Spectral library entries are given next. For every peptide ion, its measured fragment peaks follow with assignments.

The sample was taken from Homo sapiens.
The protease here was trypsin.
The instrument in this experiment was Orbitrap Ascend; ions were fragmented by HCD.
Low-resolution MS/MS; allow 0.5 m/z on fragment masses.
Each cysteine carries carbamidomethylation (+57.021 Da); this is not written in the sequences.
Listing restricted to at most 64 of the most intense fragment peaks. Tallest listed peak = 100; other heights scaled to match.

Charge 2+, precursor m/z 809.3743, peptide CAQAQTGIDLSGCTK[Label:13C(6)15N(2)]
• 136.0 → 14;
• 137.1 → 14;
• 155.1 → 10 <y1>;
• 159.1 → 12;
• 183.1 → 12;
• 200.1 → 13;
• 204.1 → 40 <a2>;
• 232.0 → 29 <b2>;
• 256.1 → 13 <y2>;
• 271.0 → 11;
• 299.1 → 18;
• 300.1 → 11;
• 311.2 → 17;
• 340.1 → 20;
• 343.1 → 13 <b3-NH3>;
• 357.1 → 14;
• 360.1 → 84 <b3>;
• 368.1 → 14;
• 397.3 → 11;
• 399.2 → 15 <y3-NH3>;
• 400.1 → 11;
• 413.3 → 13;
• 414.2 → 16;
• 416.2 → 16 <y3>;
• 423.5 → 10;
• 431.1 → 36 <b4>;
• 448.1 → 11;
• 449.1 → 11;
• 451.2 → 10 <y8^2>;
• 473.2 → 28 <y4>;
• 475.2 → 11;
• 497.2 → 12;
• 510.3 → 12;
• 525.4 → 13;
• 542.4 → 16;
• 559.3 → 13 <b5>;
• 560.3 → 47 <y5>;
• 571.3 → 11;
• 592.5 → 12;
• 639.4 → 11;
• 643.2 → 10 <b6-NH3>;
• 655.2 → 11;
• 673.5 → 62 <y6>;
• 675.7 → 10;
• 684.9 → 15;
• 694.2 → 13;
• 726.3 → 14;
• 753.1 → 17;
• 766.5 → 21;
• 787.0 → 12;
• 788.4 → 63 <y7>;
• 791.5 → 29;
• 792.4 → 19;
• 800.5 → 16 <precursor-H2O^2>;
• 803.5 → 13;
• 958.5 → 72 <y9>;
• 1009.5 → 11;
• 1013.2 → 16;
• 1059.5 → 100 <y10>;
• 1169.6 → 20 <y11-H2O>;
• 1170.6 → 34 <y11-NH3>;
• 1187.5 → 45 <y11>;
• 1258.6 → 64 <y12>;
• 1369.7 → 24 <y13-NH3>
Probability: 99%

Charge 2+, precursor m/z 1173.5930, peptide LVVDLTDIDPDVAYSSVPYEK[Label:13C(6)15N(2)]
• 185.1 → 20 <a2>;
• 201.1 → 9;
• 213.1 → 22 <b2>;
• 229.1 → 6;
• 261.1 → 8;
• 266.1 → 7 <y2-H2O>;
• 284.1 → 10 <y2>;
• 312.1 → 14 <b3>;
• 314.2 → 9;
• 326.1 → 10;
• 327.2 → 6;
• 328.1 → 12;
• 330.1 → 8;
• 342.2 → 9;
• 382.2 → 6;
• 383.1 → 8;
• 390.2 → 11;
• 399.2 → 9 <a4>;
• 411.2 → 7;
• 427.2 → 29 <b4>;
• 441.2 → 16;
• 443.2 → 7;
• 445.2 → 10;
• 447.3 → 7 <y3>;
• 496.2 → 8;
• 498.2 → 8;
• 512.3 → 7 <a5>;
• 526.2 → 7 <y4-H2O>;
• 540.3 → 15 <b5>;
• 542.3 → 7;
• 543.3 → 13;
• 544.3 → 100 <y4>;
• 546.2 → 9;
• 558.3 → 7;
• 623.4 → 9 <b6-H2O>;
• 639.3 → 7;
• 641.4 → 7 <b6>;
• 643.4 → 12 <y5>;
• 655.3 → 8;
• 657.3 → 9;
• 661.3 → 6;
• 712.4 → 7 <y6-H2O>;
• 730.5 → 7;
• 738.4 → 7 <b7-H2O>;
• 756.5 → 19 <b7>;
• 801.4 → 12;
• 817.5 → 18 <y7>;
• 841.5 → 6 <a8>;
• 869.5 → 8 <b8>;
• 916.4 → 9;
• 980.5 → 12 <y8>;
• 984.6 → 6 <b9>;
• 1021.5 → 6;
• 1051.6 → 14 <y9>;
• 1150.6 → 9 <y10>;
• 1155.5 → 7;
• 1362.7 → 55 <y12>;
• 1388.7 → 9;
• 1389.7 → 12;
• 1390.8 → 13;
• 1477.7 → 35 <y13>;
• 1590.7 → 9 <y14>;
• 1705.8 → 12 <y15>;
• 1806.9 → 13 <y16>
Probability: 99%

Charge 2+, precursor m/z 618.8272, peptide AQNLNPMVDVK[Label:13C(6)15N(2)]
• 136.0 → 8;
• 137.1 → 8 <y1-H2O>;
• 153.1 → 9;
• 155.1 → 5 <y1>;
• 166.2 → 5;
• 169.1 → 17;
• 173.0 → 7;
• 183.1 → 12 <b2-NH3>;
• 185.1 → 6;
• 197.1 → 10;
• 200.1 → 21 <b2>;
• 201.1 → 8;
• 209.1 → 7;
• 228.2 → 7;
• 252.1 → 9;
• 254.0 → 12 <y2>;
• 314.1 → 11 <b3>;
• 369.3 → 6 <y3>;
• 427.2 → 5 <b4>;
• 443.1 → 13;
• 444.0 → 5;
• 455.4 → 5;
• 457.6 → 8;
• 458.4 → 5;
• 462.0 → 9;
• 468.1 → 6;
• 521.6 → 6;
• 542.2 → 8;
• 572.2 → 6;
• 576.2 → 5;
• 580.4 → 11;
• 595.5 → 6;
• 601.5 → 8;
• 609.4 → 5;
• 635.5 → 5;
• 639.3 → 6;
• 648.6 → 5;
• 669.7 → 14;
• 683.6 → 7;
• 692.4 → 82;
• 696.4 → 46 <y6>;
• 724.5 → 8;
• 738.3 → 5;
• 743.4 → 9;
• 757.5 → 6;
• 765.9 → 100;
• 766.6 → 7;
• 767.4 → 5;
• 782.5 → 5;
• 810.5 → 16 <y7>;
• 815.4 → 56;
• 816.3 → 9;
• 818.3 → 7;
• 821.4 → 9;
• 841.4 → 6;
• 863.9 → 74;
• 864.9 → 7;
• 867.4 → 5;
• 914.6 → 11;
• 923.4 → 10 <y8>;
• 995.6 → 6;
• 1020.6 → 5 <y9-NH3>;
• 1037.5 → 32 <y9>;
• 1176.6 → 5
Probability: 99%

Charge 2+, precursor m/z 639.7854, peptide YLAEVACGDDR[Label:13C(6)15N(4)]
• 136.1 → 40;
• 157.0 → 2;
• 167.1 → 1;
• 173.1 → 3;
• 185.1 → 12 <y1>;
• 201.0 → 8;
• 229.1 → 1;
• 249.2 → 53 <a2>;
• 250.1 → 2;
• 277.1 → 26 <b2>;
• 282.2 → 1;
• 299.3 → 1;
• 300.2 → 20 <y2>;
• 300.9 → 1;
• 303.1 → 1;
• 314.1 → 4;
• 316.5 → 1;
• 331.3 → 1;
• 348.3 → 10 <b3>;
• 364.1 → 1;
• 371.2 → 1;
• 385.2 → 1;
• 401.5 → 1;
• 413.2 → 2;
• 414.2 → 1;
• 432.2 → 1;
• 448.1 → 1;
• 449.2 → 4 <a4>;
• 463.1 → 1;
• 466.2 → 1;
• 472.2 → 7 <y4>;
• 477.3 → 7 <b4>;
• 503.3 → 1;
• 531.4 → 2;
• 547.7 → 1;
• 548.3 → 3 <a5>;
• 558.3 → 1;
• 576.3 → 2;
• 612.3 → 1;
• 614.3 → 3 <y5-H2O>;
• 631.2 → 2;
• 632.3 → 18 <y5>;
• 633.1 → 1 <y5 iso1>;
• 685.3 → 2 <y6-H2O>;
• 702.4 → 2;
• 703.4 → 57 <y6>;
• 801.6 → 1;
• 802.5 → 42 <y7>;
• 911.4 → 1;
• 913.4 → 5 <y8-H2O>;
• 931.5 → 31 <y8>;
• 966.4 → 2;
• 984.5 → 2;
• 985.4 → 1;
• 1001.5 → 1;
• 1002.5 → 100 <y9>;
• 1094.5 → 1;
• 1115.6 → 8 <y10>
Probability: 99%